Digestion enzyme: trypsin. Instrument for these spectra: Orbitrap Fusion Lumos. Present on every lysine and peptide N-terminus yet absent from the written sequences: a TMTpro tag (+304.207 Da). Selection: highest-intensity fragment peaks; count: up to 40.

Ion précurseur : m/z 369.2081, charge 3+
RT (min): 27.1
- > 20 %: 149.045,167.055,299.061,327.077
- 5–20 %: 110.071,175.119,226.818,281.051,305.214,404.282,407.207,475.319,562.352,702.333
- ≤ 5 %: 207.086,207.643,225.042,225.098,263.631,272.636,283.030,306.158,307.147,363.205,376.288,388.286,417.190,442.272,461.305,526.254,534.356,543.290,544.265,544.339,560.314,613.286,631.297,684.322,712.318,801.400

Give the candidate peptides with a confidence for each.
1) VASHTMR | 0.99

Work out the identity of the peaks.
imm. H = 110.071, y1 = 175.119, y4-H2O(2+) = 263.631, y4(2+) = 272.636, cleaved tag = 305.214, y2 = 306.158, y5-H2O(2+) = 307.147, precursor-H2O(3+) = 363.205, a1 = 376.288, b1 = 404.282, y3 = 407.207, b2 = 475.319, y4-H2O = 526.254, a3 = 534.356, y4 = 544.265, b3-H2O = 544.339, b3 = 562.352, y5-H2O = 613.286, y5 = 631.297, y6-H2O = 684.322, y6 = 702.333

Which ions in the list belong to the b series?
b1, b2 and b3.

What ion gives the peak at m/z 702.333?
Peak at m/z 702.333, assigned y6: the last 6 residues (ASHTMR), charge 1+.